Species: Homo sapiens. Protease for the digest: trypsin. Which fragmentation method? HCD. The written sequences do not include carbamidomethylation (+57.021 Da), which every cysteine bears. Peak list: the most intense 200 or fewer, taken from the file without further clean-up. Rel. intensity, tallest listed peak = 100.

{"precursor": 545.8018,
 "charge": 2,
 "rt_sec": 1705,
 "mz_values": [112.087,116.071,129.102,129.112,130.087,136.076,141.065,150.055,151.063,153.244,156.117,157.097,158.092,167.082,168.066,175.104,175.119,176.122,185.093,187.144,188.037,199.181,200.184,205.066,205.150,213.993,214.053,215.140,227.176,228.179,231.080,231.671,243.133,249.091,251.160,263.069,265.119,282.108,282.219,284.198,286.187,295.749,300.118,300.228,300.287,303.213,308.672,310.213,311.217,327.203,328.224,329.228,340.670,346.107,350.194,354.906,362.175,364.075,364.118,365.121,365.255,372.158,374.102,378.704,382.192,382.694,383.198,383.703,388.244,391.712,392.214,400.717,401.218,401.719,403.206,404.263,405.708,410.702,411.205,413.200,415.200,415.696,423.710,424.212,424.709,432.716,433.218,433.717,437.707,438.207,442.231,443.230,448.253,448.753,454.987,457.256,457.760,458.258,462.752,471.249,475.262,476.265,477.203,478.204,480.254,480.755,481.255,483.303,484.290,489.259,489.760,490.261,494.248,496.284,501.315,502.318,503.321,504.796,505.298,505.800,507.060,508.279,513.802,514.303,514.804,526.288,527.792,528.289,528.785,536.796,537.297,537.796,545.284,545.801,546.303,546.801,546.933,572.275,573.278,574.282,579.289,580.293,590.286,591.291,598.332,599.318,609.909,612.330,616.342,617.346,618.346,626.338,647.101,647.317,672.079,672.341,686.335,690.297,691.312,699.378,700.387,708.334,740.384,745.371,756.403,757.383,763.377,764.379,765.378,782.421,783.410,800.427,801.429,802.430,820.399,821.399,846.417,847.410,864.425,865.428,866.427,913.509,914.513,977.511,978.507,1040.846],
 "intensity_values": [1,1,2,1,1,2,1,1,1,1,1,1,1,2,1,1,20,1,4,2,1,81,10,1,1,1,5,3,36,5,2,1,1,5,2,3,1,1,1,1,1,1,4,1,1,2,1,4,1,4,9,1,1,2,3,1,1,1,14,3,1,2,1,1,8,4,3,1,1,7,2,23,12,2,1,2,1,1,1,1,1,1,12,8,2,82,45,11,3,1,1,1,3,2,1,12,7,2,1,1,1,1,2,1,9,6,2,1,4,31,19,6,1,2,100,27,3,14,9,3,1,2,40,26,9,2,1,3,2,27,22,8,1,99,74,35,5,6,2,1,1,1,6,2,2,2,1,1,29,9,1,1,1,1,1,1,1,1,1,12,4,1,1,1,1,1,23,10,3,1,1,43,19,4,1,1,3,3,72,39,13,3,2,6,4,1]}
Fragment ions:
175.119 → y1
303.213 → y2
404.263 → y3
501.315 → y4
251.160 → y4^2
616.342 → y5
308.672 → y5^2
763.377 → y6
382.192 → y6^2
864.425 → y7
432.716 → y7^2
977.511 → y8
489.259 → y8^2
227.176 → b2
328.224 → b3
475.262 → b4
590.286 → b5
158.092 → y1-NH3
286.187 → y2-NH3
483.303 → y4-H2O
484.290 → y4-NH3
598.332 → y5-H2O
599.318 → y5-NH3
699.378 → y6-CH4SO
745.371 → y6-H2O
350.194 → y6-CH4SO^2
800.427 → y7-CH4SO
846.417 → y7-H2O
400.717 → y7-CH4SO^2
423.710 → y7-H2O^2
913.509 → y8-CH4SO
457.256 → y8-CH4SO^2
480.254 → y8-H2O^2
310.213 → b3-H2O
526.288 → b5-CH4SO
572.275 → b5-H2O
199.181 → a2
300.228 → a3
513.802 → p-CH4SO^2
536.796 → p-H2O^2
545.801 → p^2
187.144 → int LT-CO
215.140 → int LT
231.080 → int TM(ox)-H2O
249.091 → int TM(ox)
263.069 → int M(ox)D
327.203 → int PTK
346.107 → int TM(ox)D-H2O
362.175 → int LTM(ox)
364.118 → int TM(ox)D
442.231 → int DPTK
477.203 → int LTM(ox)D
112.087 → imm. R-NH3
129.112 → imm. R
176.122 → y1 isotope
200.184 → a2 isotope
228.179 → b2 isotope
311.217 → b3-H2O isotope
329.228 → b3 isotope
365.121 → int TM(ox)D isotope
382.694 → y6^2 isotope
383.198 → y6^2 2nd isotope
383.703 → y6^2 3rd isotope
401.218 → y7-CH4SO^2 isotope
401.719 → y7-CH4SO^2 2nd isotope
424.212 → y7-H2O^2 isotope
424.709 → y7-H2O^2 2nd isotope
433.218 → y7^2 isotope
433.717 → y7^2 2nd isotope
457.760 → y8-CH4SO^2 isotope
458.258 → y8-CH4SO^2 2nd isotope
478.204 → int LTM(ox)D isotope
480.755 → y8-H2O^2 isotope
481.255 → y8-H2O^2 2nd isotope
489.760 → y8^2 isotope
490.261 → y8^2 2nd isotope
502.318 → y4 isotope
503.321 → y4 2nd isotope
514.303 → p-CH4SO^2 isotope
514.804 → p-CH4SO^2 2nd isotope
537.297 → p-H2O^2 isotope
537.796 → p-H2O^2 2nd isotope
546.303 → p^2 isotope
546.801 → p^2 2nd isotope
573.278 → b5-H2O isotope
574.282 → b5-H2O 2nd isotope
591.291 → b5 isotope
617.346 → y5 isotope
618.346 → y5 2nd isotope
700.387 → y6-CH4SO isotope
764.379 → y6 isotope
765.378 → y6 2nd isotope
801.429 → y7-CH4SO isotope
802.430 → y7-CH4SO 2nd isotope
865.428 → y7 isotope
866.427 → y7 2nd isotope
914.513 → y8-CH4SO isotope
978.507 → y8 isotope
Shortlist:
1) LLTM(ox)DPTKR (confidence 0.99)
Theoretical neutral mass: 1089.5852 Da
Mass error: +3.5 ppm
Intensity explained: 92%
Bonds covered: 8 of 8
Organism: Homo sapiens
Measured neutral mass: 1089.589 Da